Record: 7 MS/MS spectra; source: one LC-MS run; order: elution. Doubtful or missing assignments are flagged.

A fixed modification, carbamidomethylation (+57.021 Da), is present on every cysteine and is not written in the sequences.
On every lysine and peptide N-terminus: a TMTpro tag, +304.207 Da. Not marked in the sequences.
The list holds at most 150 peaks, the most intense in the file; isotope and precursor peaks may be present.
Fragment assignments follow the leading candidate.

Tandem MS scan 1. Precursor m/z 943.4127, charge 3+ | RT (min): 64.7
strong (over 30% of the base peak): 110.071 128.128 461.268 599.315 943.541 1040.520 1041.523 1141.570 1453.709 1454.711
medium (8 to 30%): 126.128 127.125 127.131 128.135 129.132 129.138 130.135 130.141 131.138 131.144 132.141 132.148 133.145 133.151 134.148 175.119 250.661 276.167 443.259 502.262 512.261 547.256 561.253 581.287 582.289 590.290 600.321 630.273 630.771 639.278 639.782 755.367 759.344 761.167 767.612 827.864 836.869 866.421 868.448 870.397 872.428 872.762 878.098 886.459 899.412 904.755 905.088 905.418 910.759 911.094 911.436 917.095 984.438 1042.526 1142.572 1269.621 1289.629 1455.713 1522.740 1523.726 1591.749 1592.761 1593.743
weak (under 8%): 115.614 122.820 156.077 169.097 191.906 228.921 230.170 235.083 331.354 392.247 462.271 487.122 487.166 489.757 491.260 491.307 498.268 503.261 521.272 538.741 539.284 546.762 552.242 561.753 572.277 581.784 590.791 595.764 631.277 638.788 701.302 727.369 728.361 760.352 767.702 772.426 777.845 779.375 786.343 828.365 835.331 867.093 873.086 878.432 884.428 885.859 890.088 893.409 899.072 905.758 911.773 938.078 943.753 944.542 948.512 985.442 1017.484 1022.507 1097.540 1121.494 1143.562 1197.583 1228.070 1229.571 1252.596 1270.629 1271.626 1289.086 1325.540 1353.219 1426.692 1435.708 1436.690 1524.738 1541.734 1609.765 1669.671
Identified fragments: 1040.520 = y9, 599.315 = y5, 461.268 = b2-H3PO4, 1041.523 = y9 isotope, 1453.709 = y13, 110.071 = H immonium, 1454.711 = y13 isotope, 1141.570 = y10, 128.128 = reporter ion, 872.428 = y7, 127.125 = reporter ion, 133.151 = reporter ion, 127.131 = reporter ion, 129.132 = reporter ion, 133.145 = reporter ion, 276.167 = y2, 132.141 = reporter ion, 911.094 = precursor-H3PO4+++ isotope, 134.148 = reporter ion, 759.344 = y6, 600.321 = y5 isotope, 128.135 = reporter ion, 130.141 = reporter ion, 131.138 = reporter ion, 1142.572 = y10 isotope, 130.135 = reporter ion, 131.144 = reporter ion, 911.436 = precursor-H3PO4+++ 2nd isotope, 582.289 = y5-NH3, 126.128 = reporter ion, 639.278 = b9-H3PO4++, 1455.713 = y13 2nd isotope, 129.138 = reporter ion, 132.148 = reporter ion, 175.119 = y1, 984.438 = b6, 910.759 = precursor-H3PO4+++, 1042.526 = y9 2nd isotope, 561.253 = b7++, 870.397 = b5, 755.367 = b4, 502.262 = y4, 1523.726 = y14-NH3, 1269.621 = y11, 886.459 = b6-H3PO4, 1522.740 = y14-H2O, 639.782 = b9-H3PO4++ isotope, 512.261 = b7-H3PO4++, 1270.629 = y11 isotope, 727.369 = a4, 911.773 = precursor-H3PO4+++ 3rd isotope, 985.442 = b6 isotope, 760.352 = y6 isotope, 462.271 = b2-H3PO4 isotope, 392.247 = b1, 1121.494 = b7, 1436.690 = y13-NH3, 885.859 = b13-H2O++, 1609.765 = y15-H3PO4, 552.242 = b7-H2O++, 1435.708 = y13-H2O, 561.753 = b7++ isotope, 595.764 = b8-H3PO4++, 503.261 = y4 isotope, 1022.507 = y9-H2O, 169.097 = int. PA, 1524.738 = y14-NH3 isotope, 1252.596 = y11-NH3, 835.331 = b12-H2O++, 1271.626 = y11 2nd isotope, 1669.671 = b12-H2O
Ranked matches: {"SS[+79.9663]PVN[+0.9840]NHS[+79.9663]SPSQTPALCPPETR": "probable"}
PTMs: phosphorylation on S2, deamidation on N5 and phosphorylation on S8 | Neutral mass: 2827.216 Da

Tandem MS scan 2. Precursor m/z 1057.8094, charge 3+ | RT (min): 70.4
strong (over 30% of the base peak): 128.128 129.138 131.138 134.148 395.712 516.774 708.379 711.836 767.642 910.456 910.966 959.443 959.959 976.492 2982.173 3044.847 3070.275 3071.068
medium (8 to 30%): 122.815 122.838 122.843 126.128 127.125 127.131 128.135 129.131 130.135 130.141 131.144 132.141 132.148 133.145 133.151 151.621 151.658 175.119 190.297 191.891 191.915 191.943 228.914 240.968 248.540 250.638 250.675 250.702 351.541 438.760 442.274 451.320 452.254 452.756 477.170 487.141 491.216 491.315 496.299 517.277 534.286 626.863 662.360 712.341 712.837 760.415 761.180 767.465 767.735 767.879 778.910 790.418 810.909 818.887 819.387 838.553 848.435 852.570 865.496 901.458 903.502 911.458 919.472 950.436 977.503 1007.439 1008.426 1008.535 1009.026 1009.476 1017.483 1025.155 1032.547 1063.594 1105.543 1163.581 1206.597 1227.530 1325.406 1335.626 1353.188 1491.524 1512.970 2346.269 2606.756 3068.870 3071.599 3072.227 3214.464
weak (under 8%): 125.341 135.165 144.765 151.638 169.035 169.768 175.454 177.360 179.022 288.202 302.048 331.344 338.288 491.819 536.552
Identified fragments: 516.774 = b6++, 395.712 = b4++, 711.836 = b10++, 708.379 = y6, 129.138 = reporter ion, 976.492 = y10-H3PO4, 131.138 = reporter ion, 128.128 = reporter ion, 134.148 = reporter ion, 132.141 = reporter ion, 127.131 = reporter ion, 442.274 = b1, 130.141 = reporter ion, 133.151 = reporter ion, 1032.547 = b6, 919.472 = y9-H3PO4, 128.135 = reporter ion, 133.145 = reporter ion, 129.131 = reporter ion, 127.125 = reporter ion, 130.135 = reporter ion, 132.148 = reporter ion, 790.418 = b4, 496.299 = y4, 517.277 = b6++ isotope, 712.341 = b10++ isotope, 452.254 = b5++, 452.756 = b5++ isotope, 977.503 = y10-H3PO4 isotope, 903.502 = b5, 131.144 = reporter ion, 175.119 = y1, 662.360 = b3, 1206.597 = y12-H3PO4, 1105.543 = y11-H3PO4, 1163.581 = b7, 126.128 = reporter ion, 818.887 = b12++, 848.435 = y8-H3PO4, 1335.626 = y13-H3PO4, 712.837 = b10++ 2nd isotope, 819.387 = b12++ isotope, 288.202 = y2
Ranked matches: {"HGYQLEMGSDVDTETEGAAS[+79.9663]PDHALR with an M+1 precursor": "secure"}
PTMs: phosphorylation on S20 | Neutral mass: 3170.406 Da (M+1 peak)

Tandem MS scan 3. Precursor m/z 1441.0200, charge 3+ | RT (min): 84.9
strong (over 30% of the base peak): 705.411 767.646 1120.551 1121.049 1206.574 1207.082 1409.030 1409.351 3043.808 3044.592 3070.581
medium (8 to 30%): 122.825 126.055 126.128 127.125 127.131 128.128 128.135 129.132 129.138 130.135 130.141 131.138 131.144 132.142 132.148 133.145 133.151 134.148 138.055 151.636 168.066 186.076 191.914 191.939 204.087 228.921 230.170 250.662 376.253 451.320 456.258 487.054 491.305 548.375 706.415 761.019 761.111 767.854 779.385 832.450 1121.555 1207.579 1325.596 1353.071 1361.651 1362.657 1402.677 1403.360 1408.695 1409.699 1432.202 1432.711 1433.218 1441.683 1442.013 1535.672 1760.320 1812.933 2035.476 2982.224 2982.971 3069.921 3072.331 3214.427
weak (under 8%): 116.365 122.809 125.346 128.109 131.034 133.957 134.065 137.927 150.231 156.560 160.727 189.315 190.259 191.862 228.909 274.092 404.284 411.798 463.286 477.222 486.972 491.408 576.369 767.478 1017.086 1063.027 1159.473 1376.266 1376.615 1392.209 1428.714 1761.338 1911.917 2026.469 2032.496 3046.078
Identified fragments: 705.411 = b4, 1120.551 = b17++, 1121.049 = b17++ isotope, 1361.651 = y9, 132.142 = reporter ion, 451.320 = y1, 131.144 = reporter ion, 127.131 = reporter ion, 133.151 = reporter ion, 130.135 = reporter ion, 129.138 = reporter ion, 126.128 = reporter ion, 129.132 = reporter ion, 132.148 = reporter ion, 134.148 = reporter ion, 133.145 = reporter ion, 131.138 = reporter ion, 128.128 = reporter ion, 127.125 = reporter ion, 130.141 = reporter ion, 128.135 = reporter ion, 1121.555 = b17++ 2nd isotope, 832.450 = y4, 706.415 = b4 isotope, 376.253 = b1, 1362.657 = y9 isotope, 779.385 = y11-H3PO4++, 1812.933 = y14-H3PO4, 1760.320 = y28++, 548.375 = a3, 576.369 = b3, 1063.027 = b16++, 463.286 = b2
Ranked matches: {"ASIEPPEEEEEERPVVN[+0.9840]GNGVVIT[+79.9663]PESSEHEDK": "probable"}
PTMs: deamidation on N17 and phosphorylation on T24 | Neutral mass: 4320.038 Da

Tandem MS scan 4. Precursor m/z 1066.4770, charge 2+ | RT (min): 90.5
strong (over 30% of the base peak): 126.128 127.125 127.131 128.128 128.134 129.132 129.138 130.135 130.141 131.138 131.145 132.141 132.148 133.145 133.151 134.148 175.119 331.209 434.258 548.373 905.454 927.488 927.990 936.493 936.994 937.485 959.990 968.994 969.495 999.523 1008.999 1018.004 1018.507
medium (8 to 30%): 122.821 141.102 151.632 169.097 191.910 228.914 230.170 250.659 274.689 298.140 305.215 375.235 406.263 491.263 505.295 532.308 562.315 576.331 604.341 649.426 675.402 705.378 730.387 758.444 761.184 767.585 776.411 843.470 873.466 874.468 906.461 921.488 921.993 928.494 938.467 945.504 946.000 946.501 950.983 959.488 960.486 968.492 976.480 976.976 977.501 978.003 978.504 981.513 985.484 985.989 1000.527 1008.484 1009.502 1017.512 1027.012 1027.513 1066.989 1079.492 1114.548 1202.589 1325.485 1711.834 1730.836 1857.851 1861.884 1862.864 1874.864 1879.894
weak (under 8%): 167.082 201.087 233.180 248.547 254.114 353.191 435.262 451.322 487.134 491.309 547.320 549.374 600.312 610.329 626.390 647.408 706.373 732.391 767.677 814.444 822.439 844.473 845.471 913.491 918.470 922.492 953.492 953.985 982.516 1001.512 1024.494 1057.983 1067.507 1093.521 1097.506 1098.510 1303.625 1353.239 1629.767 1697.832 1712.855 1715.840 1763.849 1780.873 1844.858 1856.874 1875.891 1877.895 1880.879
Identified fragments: 128.128 = reporter ion, 129.132 = reporter ion, 130.141 = reporter ion, 130.135 = reporter ion, 132.148 = reporter ion, 127.131 = reporter ion, 131.138 = reporter ion, 132.141 = reporter ion, 133.151 = reporter ion, 128.134 = reporter ion, 133.145 = reporter ion, 126.128 = reporter ion, 127.125 = reporter ion, 129.138 = reporter ion, 131.145 = reporter ion, 134.148 = reporter ion, 175.119 = y1, 434.258 = b1, 675.402 = b3, 604.341 = y6, 730.387 = y8-H3PO4, 305.215 = intact tag, 562.315 = b2, 843.470 = y9-H3PO4, 406.263 = a1, 375.235 = y3, 647.408 = a3, 822.439 = b4, 1097.506 = y11-H3PO4, 1098.510 = y11-H3PO4 isotope, 918.470 = b5-H2O, 435.262 = b1 isotope, 844.473 = y9-H3PO4 isotope, 547.320 = y5
Ranked matches: {"EQLM[+15.9949]NSS[+79.9663]LGS[+79.9663]GTASLR with an M+1 precursor": "uncertain", "EQLM[+15.9949]NS[+79.9663]SLGS[+79.9663]GTASLR with an M+1 precursor": "outside chance"}
Neutral mass: 2130.939 Da (M+1 peak)

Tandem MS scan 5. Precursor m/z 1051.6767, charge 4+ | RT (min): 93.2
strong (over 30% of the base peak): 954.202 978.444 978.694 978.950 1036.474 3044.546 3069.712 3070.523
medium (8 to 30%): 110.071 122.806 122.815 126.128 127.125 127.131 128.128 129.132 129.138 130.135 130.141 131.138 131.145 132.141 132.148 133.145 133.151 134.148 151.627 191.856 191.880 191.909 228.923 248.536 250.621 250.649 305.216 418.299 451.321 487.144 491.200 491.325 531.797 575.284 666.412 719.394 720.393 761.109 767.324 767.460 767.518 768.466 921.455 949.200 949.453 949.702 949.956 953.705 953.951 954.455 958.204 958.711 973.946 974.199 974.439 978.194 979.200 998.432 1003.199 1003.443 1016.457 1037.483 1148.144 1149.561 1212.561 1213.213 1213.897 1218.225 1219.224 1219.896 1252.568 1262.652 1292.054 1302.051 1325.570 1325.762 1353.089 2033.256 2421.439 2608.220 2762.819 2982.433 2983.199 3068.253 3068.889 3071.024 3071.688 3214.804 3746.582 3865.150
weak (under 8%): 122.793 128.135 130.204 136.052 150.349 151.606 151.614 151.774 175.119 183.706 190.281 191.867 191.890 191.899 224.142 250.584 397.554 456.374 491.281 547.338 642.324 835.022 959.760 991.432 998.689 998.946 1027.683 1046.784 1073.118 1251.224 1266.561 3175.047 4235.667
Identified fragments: 1036.474 = b7, 127.125 = reporter ion, 132.148 = reporter ion, 666.412 = y3, 131.138 = reporter ion, 767.460 = y4, 130.135 = reporter ion, 133.151 = reporter ion, 418.299 = b1, 128.128 = reporter ion, 130.141 = reporter ion, 127.131 = reporter ion, 1037.483 = b7 isotope, 133.145 = reporter ion, 1149.561 = b8, 129.132 = reporter ion, 134.148 = reporter ion, 132.141 = reporter ion, 131.145 = reporter ion, 126.128 = reporter ion, 129.138 = reporter ion, 451.321 = y1, 768.466 = y4 isotope, 305.216 = intact tag, 719.394 = b4, 110.071 = H immonium, 531.797 = y7++, 1262.652 = b9, 921.455 = b6, 547.338 = b2, 128.135 = reporter ion
Ranked matches: {"LEGDSDDLLEDS[+79.9663]DS[+79.9663]EEHS[+79.9663]RS[+79.9663]DSVTGHTSQK": "outside chance", "LEGDSDDLLEDSDS[+79.9663]EEHS[+79.9663]RS[+79.9663]DS[+79.9663]VTGHTSQK": "outside chance", "LEGDSDDLLEDS[+79.9663]DSEEHS[+79.9663]RS[+79.9663]DS[+79.9663]VTGHTSQK": "outside chance", "LEGDSDDLLEDS[+79.9663]DS[+79.9663]EEHSRS[+79.9663]DS[+79.9663]VTGHTSQK": "outside chance"}
Neutral mass: 4202.678 Da

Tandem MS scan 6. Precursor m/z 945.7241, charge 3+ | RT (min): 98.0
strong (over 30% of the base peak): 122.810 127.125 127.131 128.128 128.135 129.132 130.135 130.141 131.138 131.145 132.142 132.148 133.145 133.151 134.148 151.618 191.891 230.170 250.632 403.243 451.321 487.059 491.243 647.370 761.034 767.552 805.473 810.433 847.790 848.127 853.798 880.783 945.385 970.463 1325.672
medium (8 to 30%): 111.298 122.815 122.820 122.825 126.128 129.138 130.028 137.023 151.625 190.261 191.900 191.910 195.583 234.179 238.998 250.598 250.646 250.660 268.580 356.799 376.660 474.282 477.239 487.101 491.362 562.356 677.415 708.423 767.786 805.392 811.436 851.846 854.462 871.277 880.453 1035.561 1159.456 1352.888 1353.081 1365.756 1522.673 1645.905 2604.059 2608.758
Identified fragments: 805.473 = y4, 810.433 = b5, 133.145 = reporter ion, 134.148 = reporter ion, 128.128 = reporter ion, 132.142 = reporter ion, 127.125 = reporter ion, 132.148 = reporter ion, 130.141 = reporter ion, 128.135 = reporter ion, 451.321 = y1, 131.145 = reporter ion, 130.135 = reporter ion, 127.131 = reporter ion, 131.138 = reporter ion, 647.370 = b4, 133.151 = reporter ion, 129.132 = reporter ion, 970.463 = b6, 403.243 = y4++, 129.138 = reporter ion, 126.128 = reporter ion, 708.423 = y3, 811.436 = b5 isotope, 1035.561 = y6, 562.356 = y2-NH3
Ranked matches: {"SSPAYCTS[+79.9663]S[+79.9663]S[+79.9663]DITEPEQK": "outside chance", "SSPAYCT[+79.9663]S[+79.9663]S[+79.9663]SDITEPEQK": "outside chance", "SSPAYCT[+79.9663]S[+79.9663]SS[+79.9663]DITEPEQK": "outside chance", "SSPAYCT[+79.9663]SS[+79.9663]S[+79.9663]DITEPEQK": "outside chance"}
Neutral mass: 2834.150 Da

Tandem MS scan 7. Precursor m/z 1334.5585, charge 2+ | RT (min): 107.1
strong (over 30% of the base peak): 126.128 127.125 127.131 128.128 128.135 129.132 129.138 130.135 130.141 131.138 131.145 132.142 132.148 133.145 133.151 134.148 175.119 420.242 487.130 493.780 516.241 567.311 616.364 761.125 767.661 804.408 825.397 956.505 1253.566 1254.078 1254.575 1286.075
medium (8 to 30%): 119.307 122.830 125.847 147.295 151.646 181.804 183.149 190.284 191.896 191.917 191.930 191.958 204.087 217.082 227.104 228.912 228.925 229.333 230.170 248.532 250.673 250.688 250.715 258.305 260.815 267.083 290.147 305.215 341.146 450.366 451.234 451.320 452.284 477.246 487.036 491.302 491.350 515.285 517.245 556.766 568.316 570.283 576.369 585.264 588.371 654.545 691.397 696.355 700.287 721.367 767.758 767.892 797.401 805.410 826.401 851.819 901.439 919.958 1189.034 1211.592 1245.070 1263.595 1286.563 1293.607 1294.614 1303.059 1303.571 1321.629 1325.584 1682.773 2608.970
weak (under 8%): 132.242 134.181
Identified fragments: 516.241 = y4, 825.397 = b4, 128.128 = reporter ion, 129.132 = reporter ion, 131.138 = reporter ion, 128.135 = reporter ion, 175.119 = y1, 133.151 = reporter ion, 126.128 = reporter ion, 132.142 = reporter ion, 130.141 = reporter ion, 130.135 = reporter ion, 133.145 = reporter ion, 131.145 = reporter ion, 127.131 = reporter ion, 134.148 = reporter ion, 132.148 = reporter ion, 567.311 = b2, 129.138 = reporter ion, 127.125 = reporter ion, 305.215 = intact tag, 290.147 = y2, 585.264 = y5-H3PO4, 696.355 = b3, 517.245 = y4 isotope, 700.287 = y6-H3PO4, 797.401 = a4, 452.284 = b1, 826.401 = b4 isotope, 568.316 = b2 isotope
Ranked matches: {"FDEEPELEM[+15.9949]ESLTDS[+79.9663]PEDR": "probable"}
PTMs: oxidation on M9 and phosphorylation on S15 | Neutral mass: 2667.102 Da

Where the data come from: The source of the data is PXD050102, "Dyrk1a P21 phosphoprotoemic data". The biological source of the sample is Mus musculus. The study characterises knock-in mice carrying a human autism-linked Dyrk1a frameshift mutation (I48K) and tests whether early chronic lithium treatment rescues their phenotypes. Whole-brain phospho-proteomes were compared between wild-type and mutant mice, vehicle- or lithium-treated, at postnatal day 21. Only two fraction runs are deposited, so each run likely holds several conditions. Sample details: material: whole brain; time: postnatal day 21; extract: phosphopeptide immunoaffinity enrichment. Enzyme used for proteolysis: trypsin. The instrument in this experiment was Orbitrap Fusion; ions were fragmented by HCD.